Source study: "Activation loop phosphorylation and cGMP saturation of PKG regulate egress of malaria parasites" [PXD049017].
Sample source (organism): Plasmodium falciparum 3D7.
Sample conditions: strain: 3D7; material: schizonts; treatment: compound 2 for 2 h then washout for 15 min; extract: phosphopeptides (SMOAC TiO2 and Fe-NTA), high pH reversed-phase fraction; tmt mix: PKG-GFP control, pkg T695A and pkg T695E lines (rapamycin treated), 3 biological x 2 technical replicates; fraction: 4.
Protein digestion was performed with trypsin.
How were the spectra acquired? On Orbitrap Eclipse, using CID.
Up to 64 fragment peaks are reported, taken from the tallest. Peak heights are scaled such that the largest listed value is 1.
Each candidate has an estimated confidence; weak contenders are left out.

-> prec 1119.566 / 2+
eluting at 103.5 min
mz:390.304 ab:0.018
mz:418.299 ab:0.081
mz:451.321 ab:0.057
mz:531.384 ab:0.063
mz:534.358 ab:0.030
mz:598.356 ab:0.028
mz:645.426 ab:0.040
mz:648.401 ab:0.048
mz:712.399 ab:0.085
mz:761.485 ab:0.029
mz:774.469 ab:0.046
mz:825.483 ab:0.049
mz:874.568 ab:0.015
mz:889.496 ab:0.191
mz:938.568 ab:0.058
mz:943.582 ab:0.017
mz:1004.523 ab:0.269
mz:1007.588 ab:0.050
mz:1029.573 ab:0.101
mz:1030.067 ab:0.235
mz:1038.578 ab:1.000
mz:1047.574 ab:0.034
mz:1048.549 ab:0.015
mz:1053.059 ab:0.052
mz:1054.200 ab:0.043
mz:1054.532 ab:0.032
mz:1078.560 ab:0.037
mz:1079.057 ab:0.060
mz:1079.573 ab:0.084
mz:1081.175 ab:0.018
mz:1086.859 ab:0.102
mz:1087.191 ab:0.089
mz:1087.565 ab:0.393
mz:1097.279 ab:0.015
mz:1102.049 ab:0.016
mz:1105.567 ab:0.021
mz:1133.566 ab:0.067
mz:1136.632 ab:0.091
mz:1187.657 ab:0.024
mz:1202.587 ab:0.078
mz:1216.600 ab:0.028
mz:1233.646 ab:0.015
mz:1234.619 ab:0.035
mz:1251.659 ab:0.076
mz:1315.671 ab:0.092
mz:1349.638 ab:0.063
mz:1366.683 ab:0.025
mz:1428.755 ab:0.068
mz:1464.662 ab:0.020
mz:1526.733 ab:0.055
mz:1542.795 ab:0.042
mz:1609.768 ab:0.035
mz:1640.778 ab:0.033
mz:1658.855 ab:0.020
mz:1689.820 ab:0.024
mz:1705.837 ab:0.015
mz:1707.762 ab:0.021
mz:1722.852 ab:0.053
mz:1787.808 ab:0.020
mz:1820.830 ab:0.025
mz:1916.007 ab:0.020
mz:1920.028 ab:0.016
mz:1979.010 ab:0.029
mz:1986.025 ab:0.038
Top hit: [TMTpro]-IINEDDES[Phospho]LLNM[Oxidation]K[TMTpro]
Conf.: 0.99
Modifications: a TMTpro tag on the N-terminus, phosphorylation on S8, oxidation on M12 and a TMTpro tag on K13
Bond coverage: 12 of 12
Protein's organism: Plasmodium falciparum
Order not fixed by the main ion series: none
Labelled peaks:
mz:390.304 ab:0.018 (a1)
mz:418.299 ab:0.081 (b1)
mz:451.321 ab:0.057 (y1)
mz:531.384 ab:0.063 (b2)
mz:534.358 ab:0.030 (y2-CH4SO)
mz:598.356 ab:0.028 (y2)
mz:645.426 ab:0.040 (b3)
mz:648.401 ab:0.048 (y3-CH4SO)
mz:712.399 ab:0.085 (y3)
mz:761.485 ab:0.029 (y4-CH4SO)
mz:774.469 ab:0.046 (b4)
mz:825.483 ab:0.049 (y4)
mz:874.568 ab:0.015 (y5-CH4SO)
mz:889.496 ab:0.191 (b5)
mz:938.568 ab:0.058 (y5)
mz:943.582 ab:0.017 (unassigned)
mz:1004.523 ab:0.269 (b6)
mz:1007.588 ab:0.050 (y6-H3PO4)
mz:1029.573 ab:0.101 (unassigned)
mz:1030.067 ab:0.235 (unassigned)
mz:1038.578 ab:1.000 (unassigned)
mz:1047.574 ab:0.034 (unassigned)
mz:1048.549 ab:0.015 (unassigned)
mz:1053.059 ab:0.052 (unassigned)
mz:1054.200 ab:0.043 (unassigned)
mz:1054.532 ab:0.032 (unassigned)
mz:1078.560 ab:0.037 (unassigned)
mz:1079.057 ab:0.060 (unassigned)
mz:1079.573 ab:0.084 (unassigned)
mz:1081.175 ab:0.018 (unassigned)
mz:1086.859 ab:0.102 (unassigned)
mz:1087.191 ab:0.089 (unassigned)
mz:1087.565 ab:0.393 (y6-H2O)
mz:1097.279 ab:0.015 (unassigned)
mz:1102.049 ab:0.016 (unassigned)
mz:1105.567 ab:0.021 (y6)
mz:1133.566 ab:0.067 (b7)
mz:1136.632 ab:0.091 (y7-H3PO4)
mz:1187.657 ab:0.024 (unassigned)
mz:1202.587 ab:0.078 (b8-H3PO4)
mz:1216.600 ab:0.028 (y7-H2O)
mz:1233.646 ab:0.015 (unassigned)
mz:1234.619 ab:0.035 (y7)
mz:1251.659 ab:0.076 (y8-H3PO4)
mz:1315.671 ab:0.092 (b9-H3PO4)
mz:1349.638 ab:0.063 (y8)
mz:1366.683 ab:0.025 (y9-H3PO4)
mz:1428.755 ab:0.068 (b10-H3PO4)
mz:1464.662 ab:0.020 (y9)
mz:1526.733 ab:0.055 (b10)
mz:1542.795 ab:0.042 (b11-H3PO4)
mz:1609.768 ab:0.035 (y11-H3PO4)
mz:1640.778 ab:0.033 (b11)
mz:1658.855 ab:0.020 (unassigned)
mz:1689.820 ab:0.024 (b12-H3PO4)
mz:1705.837 ab:0.015 (unassigned)
mz:1707.762 ab:0.021 (y11)
mz:1722.852 ab:0.053 (y12-H3PO4)
mz:1787.808 ab:0.020 (b12)
mz:1820.830 ab:0.025 (y12)
mz:1916.007 ab:0.020 (unassigned)
mz:1920.028 ab:0.016 (unassigned)
mz:1979.010 ab:0.029 (unassigned)
mz:1986.025 ab:0.038 (unassigned)